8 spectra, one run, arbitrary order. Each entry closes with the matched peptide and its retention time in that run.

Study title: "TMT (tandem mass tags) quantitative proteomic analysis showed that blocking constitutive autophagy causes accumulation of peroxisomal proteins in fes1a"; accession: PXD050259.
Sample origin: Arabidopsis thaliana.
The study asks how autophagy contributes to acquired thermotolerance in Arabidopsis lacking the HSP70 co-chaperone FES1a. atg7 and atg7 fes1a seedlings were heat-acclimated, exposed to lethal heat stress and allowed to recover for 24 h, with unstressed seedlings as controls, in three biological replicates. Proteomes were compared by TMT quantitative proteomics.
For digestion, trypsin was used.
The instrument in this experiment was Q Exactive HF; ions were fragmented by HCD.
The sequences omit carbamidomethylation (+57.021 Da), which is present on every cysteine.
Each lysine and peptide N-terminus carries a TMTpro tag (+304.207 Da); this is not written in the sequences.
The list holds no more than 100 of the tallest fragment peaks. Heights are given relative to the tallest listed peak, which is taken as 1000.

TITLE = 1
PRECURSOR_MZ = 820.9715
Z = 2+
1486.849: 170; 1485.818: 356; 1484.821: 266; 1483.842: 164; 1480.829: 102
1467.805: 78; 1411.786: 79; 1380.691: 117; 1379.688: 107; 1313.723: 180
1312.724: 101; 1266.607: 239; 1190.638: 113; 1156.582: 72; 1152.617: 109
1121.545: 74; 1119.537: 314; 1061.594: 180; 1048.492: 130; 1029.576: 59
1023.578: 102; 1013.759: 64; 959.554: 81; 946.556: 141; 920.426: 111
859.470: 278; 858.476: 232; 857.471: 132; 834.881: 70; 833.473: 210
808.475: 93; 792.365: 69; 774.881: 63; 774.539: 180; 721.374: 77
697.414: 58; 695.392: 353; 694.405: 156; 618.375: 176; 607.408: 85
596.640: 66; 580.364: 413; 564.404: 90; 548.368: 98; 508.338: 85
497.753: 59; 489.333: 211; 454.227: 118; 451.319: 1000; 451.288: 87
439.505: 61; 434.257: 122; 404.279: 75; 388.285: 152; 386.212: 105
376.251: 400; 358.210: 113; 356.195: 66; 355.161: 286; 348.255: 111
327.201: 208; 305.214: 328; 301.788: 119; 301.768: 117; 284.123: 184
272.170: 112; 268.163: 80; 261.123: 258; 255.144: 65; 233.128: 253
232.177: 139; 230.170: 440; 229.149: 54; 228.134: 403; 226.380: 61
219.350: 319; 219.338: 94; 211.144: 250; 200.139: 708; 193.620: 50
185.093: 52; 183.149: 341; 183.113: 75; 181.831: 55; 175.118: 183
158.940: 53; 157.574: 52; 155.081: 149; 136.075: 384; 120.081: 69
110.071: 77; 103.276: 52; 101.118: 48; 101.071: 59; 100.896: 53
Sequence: ALESQIDEK
Probability correct: 99%
Annotated peaks:
101.071  immonium Q
305.214  intact tag
348.255  a1
376.251  b1
451.319  y1
489.333  b2
580.364  y2
618.375  b3
695.392  y3
808.475  y4
833.473  b5
946.556  b6
1023.578  y6
1061.594  b7
1152.617  y7
1190.638  b8
Recorded at 52.2 min

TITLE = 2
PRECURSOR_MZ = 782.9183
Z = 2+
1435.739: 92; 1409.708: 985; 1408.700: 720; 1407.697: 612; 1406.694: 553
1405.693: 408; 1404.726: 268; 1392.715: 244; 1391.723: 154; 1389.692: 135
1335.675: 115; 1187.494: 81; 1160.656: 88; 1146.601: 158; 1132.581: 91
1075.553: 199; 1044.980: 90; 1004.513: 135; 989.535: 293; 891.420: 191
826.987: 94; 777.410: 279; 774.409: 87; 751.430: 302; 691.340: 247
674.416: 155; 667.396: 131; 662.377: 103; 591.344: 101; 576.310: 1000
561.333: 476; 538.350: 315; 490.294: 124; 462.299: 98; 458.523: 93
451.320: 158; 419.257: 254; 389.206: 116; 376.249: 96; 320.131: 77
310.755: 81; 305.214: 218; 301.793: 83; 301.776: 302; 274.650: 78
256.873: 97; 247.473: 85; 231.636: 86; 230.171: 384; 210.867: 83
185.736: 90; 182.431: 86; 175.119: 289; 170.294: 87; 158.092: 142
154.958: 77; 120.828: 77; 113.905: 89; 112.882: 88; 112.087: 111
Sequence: NAALAEDVASSGR
Probability correct: 99%
Annotated peaks:
112.087  immonium R-NH3
158.092  y1-NH3
175.119  y1
305.214  intact tag
419.257  b1
462.299  a2
490.294  b2
561.333  b3
576.310  y6
674.416  b4
691.340  y7
774.409  parent-NH3^2+
891.420  y9
989.535  b7
1004.513  y10
1075.553  y11
Recorded at 44.2 min

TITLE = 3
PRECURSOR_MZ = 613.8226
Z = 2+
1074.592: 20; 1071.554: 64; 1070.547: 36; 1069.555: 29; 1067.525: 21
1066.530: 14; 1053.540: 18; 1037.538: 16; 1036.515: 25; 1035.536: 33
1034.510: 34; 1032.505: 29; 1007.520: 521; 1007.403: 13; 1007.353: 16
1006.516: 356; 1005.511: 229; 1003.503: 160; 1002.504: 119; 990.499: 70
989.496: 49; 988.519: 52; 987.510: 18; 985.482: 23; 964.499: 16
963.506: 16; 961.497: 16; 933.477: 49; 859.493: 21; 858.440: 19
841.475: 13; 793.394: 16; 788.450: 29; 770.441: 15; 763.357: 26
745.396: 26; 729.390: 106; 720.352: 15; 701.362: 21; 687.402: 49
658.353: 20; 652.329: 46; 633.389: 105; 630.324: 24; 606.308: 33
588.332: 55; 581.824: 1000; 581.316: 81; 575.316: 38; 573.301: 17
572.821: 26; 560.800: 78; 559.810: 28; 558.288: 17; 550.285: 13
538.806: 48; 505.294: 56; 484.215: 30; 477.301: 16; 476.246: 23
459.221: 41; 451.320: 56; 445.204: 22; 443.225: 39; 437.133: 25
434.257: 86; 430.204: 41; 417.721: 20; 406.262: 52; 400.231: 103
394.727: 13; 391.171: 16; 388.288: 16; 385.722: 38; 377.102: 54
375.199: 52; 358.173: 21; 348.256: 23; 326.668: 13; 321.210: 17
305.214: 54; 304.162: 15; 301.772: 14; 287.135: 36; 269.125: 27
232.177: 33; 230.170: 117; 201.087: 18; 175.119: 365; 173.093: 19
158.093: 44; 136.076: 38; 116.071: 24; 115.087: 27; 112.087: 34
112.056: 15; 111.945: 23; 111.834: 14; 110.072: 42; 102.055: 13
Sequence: EAM(+15.99)VTAER
Probability correct: 99%
Annotated peaks:
102.055  immonium E
112.087  immonium R-NH3
158.093  y1-NH3
175.119  y1
287.135  y2-NH3
304.162  y2
305.214  intact tag
358.173  y3-NH3
375.199  y3
406.262  a1
434.257  b1
459.221  y4-NH3
476.246  y4
477.301  a2
505.294  b2
558.288  y5-NH3
575.316  y5
581.824  parent-CH4SO^2+
588.332  b3-CH4SO
652.329  b3
658.353  y6-CH4SO
687.402  b4-CH4SO
729.390  y7-CH4SO
788.450  b5-CH4SO
793.394  y7
1034.510  b7-H2O
Recorded at 20.3 min

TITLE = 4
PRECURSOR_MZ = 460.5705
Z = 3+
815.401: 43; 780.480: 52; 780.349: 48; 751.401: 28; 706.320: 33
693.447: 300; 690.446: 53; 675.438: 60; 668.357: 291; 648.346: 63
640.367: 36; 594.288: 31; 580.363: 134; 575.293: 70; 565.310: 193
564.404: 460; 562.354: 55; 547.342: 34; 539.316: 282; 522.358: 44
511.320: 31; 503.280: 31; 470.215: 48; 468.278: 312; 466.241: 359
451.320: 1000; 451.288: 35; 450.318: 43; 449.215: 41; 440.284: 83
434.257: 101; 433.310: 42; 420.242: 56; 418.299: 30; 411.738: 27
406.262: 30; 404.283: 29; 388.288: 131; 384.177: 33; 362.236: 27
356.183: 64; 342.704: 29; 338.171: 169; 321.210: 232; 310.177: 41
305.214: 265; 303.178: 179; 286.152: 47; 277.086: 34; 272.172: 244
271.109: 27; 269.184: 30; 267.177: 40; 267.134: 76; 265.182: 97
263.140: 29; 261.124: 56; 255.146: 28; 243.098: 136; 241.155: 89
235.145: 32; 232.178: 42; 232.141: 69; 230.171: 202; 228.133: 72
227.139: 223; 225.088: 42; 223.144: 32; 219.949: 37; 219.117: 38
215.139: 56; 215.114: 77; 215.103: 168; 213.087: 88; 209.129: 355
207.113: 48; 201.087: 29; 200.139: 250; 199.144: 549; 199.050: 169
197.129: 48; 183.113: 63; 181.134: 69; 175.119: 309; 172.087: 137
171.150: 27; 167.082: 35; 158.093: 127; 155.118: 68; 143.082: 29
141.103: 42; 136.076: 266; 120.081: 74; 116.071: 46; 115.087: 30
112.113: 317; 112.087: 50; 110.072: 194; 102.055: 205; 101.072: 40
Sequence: YAEM(+15.99)VYAGR
Probability correct: 99%
Annotated peaks:
102.055  immonium E
112.087  immonium R-NH3
136.076  immonium Y
158.093  y1-NH3
175.119  y1
215.114  y2-NH3
232.141  y2
286.152  y3-NH3
303.178  y3
305.214  intact tag
440.284  a1
449.215  y4-NH3
466.241  y4
468.278  b1
511.320  a2
539.316  b2
565.310  y5
640.367  a3
648.346  y6-CH4SO
668.357  b3
815.401  b4
Recorded at 41.6 min

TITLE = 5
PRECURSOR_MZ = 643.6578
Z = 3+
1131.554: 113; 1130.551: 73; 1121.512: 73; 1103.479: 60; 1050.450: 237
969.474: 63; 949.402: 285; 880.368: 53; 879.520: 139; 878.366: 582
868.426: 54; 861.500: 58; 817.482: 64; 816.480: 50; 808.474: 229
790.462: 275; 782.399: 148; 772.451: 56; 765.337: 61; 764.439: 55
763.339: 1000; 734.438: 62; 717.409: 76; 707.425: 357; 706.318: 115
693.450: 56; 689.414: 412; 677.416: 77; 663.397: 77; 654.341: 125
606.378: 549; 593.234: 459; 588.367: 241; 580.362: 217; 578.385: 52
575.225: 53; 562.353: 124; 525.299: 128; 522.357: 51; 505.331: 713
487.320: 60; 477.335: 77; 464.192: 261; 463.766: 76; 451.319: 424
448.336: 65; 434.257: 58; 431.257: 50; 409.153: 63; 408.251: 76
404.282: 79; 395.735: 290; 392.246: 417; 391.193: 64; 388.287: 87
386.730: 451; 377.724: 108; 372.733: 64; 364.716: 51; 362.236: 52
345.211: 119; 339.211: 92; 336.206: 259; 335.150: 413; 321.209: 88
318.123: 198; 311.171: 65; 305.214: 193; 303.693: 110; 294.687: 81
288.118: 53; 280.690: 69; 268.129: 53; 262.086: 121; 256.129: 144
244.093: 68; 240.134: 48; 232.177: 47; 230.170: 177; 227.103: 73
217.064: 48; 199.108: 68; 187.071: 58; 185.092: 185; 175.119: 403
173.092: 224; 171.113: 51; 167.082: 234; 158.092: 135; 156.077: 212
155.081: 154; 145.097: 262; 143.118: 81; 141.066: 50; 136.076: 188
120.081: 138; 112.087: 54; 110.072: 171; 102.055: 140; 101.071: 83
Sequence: SLTTTATADGIEECR
Probability correct: 99%
Annotated peaks:
102.055  immonium E
112.087  immonium R-NH3
143.118  int GI-CO
145.097  int TA-CO
155.081  int TA-H2O
158.092  y1-NH3
171.113  int GI
173.092  int TA
175.119  y1
187.071  int AD
244.093  int ADG
288.118  y4-H2O^2+
305.214  intact tag
318.123  y2-NH3
335.150  y2
392.246  b1
464.192  y3
477.335  a2
487.320  b2-H2O
505.331  b2
575.225  y4-H2O
578.385  a3
588.367  b3-H2O
593.234  y4
606.378  b3
689.414  b4-H2O
706.318  y5
707.425  b4
763.339  y6
790.462  b5-H2O
808.474  b5
861.500  b6-H2O
878.366  y7
949.402  y8
1050.450  y9
1103.479  y10-H2O
Recorded at 48.0 min

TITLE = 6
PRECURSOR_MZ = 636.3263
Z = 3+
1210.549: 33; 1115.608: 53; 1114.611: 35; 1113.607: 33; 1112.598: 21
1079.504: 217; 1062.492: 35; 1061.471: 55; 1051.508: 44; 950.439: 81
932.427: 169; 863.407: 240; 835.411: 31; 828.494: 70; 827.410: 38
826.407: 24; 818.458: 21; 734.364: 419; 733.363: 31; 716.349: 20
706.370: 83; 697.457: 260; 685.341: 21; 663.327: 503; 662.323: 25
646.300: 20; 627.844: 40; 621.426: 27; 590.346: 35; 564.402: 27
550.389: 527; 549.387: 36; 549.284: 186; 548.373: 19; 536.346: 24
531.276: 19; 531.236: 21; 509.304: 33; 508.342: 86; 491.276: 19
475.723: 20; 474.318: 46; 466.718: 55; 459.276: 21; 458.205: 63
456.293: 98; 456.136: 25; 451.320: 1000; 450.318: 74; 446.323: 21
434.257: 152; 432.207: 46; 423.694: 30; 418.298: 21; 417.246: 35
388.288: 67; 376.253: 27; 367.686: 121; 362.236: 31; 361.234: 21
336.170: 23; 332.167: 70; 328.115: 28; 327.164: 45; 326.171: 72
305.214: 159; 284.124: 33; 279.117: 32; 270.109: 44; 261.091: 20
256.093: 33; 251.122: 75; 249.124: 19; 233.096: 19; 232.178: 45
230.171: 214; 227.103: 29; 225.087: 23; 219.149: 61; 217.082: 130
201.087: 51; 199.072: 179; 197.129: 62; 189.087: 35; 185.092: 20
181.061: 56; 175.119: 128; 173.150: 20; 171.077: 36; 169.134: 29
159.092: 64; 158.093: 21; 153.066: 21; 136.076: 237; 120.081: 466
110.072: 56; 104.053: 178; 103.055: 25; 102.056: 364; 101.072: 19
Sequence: EDNAESEMFVK
Probability correct: 99%
Annotated peaks:
102.056  immonium E
104.053  immonium M
120.081  immonium F
189.087  int ES-CO
199.072  int ES-H2O
201.087  int AE
217.082  int ES
233.096  int EM-CO
251.122  int MF-CO
261.091  int EM
279.117  int MF
305.214  intact tag
434.257  b1
451.320  y1
531.276  b2-H2O
549.284  b2
550.389  y2
646.300  b3-NH3
663.327  b3
697.457  y3
706.370  a4
716.349  b4-H2O
734.364  b4
828.494  y4
835.411  a5
863.407  b5
932.427  b6-H2O
950.439  b6
1061.471  b7-H2O
Recorded at 59.4 min

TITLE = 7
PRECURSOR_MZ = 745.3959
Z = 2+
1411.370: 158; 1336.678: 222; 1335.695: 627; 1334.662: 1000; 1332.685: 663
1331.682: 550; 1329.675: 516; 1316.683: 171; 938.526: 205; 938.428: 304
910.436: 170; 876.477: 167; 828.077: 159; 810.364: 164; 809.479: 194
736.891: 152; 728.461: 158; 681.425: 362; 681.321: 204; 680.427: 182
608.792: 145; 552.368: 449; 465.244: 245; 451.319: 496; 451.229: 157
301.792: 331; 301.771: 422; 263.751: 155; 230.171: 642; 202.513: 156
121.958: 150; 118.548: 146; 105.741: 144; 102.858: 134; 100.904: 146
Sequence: CSEEQTK
Probability correct: 99%
Annotated peaks:
451.319  y1
465.244  b1
552.368  y2
680.427  y3
681.321  b3
736.891  parent-NH3^2+
809.479  y4
810.364  b4
938.428  b5
938.526  y5
Recorded at 21.0 min

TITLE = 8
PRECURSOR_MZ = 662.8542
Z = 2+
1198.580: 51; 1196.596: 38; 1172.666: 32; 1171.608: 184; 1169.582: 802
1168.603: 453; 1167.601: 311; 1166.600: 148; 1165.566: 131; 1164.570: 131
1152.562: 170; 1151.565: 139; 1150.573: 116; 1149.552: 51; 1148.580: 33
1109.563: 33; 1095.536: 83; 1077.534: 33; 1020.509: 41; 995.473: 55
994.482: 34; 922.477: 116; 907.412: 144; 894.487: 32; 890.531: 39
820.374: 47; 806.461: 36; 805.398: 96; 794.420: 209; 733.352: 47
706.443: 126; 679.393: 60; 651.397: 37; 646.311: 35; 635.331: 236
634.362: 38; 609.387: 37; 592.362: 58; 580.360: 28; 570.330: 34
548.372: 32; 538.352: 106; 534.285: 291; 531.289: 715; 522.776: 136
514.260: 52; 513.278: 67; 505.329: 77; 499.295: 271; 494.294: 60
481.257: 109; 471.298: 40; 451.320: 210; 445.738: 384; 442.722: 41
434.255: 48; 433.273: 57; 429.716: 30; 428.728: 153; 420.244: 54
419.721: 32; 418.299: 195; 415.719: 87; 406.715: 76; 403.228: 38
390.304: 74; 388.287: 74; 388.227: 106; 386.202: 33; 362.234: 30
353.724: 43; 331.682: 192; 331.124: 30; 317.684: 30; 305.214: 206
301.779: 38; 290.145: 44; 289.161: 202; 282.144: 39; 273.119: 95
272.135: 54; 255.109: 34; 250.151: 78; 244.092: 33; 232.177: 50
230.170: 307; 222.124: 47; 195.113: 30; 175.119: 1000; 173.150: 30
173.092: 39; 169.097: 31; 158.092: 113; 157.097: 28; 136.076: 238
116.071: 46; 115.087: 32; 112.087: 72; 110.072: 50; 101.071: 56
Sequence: LSSSDQIDR
Probability correct: 99%
Annotated peaks:
101.071  immonium Q
112.087  immonium R-NH3
158.092  y1-NH3
175.119  y1
272.135  y2-H2O
273.119  y2-NH3
290.145  y2
305.214  intact tag
331.124  int SDQ
386.202  y3-NH3
390.304  a1
403.228  y3
418.299  b1
505.329  b2
513.278  y4-H2O
514.260  y4-NH3
531.289  y4
592.362  b3
646.311  y5
651.397  a4
679.393  b4
733.352  y6
794.420  b5
820.374  y7
894.487  a6
907.412  y8
922.477  b6
1150.573  b8
Recorded at 33.8 min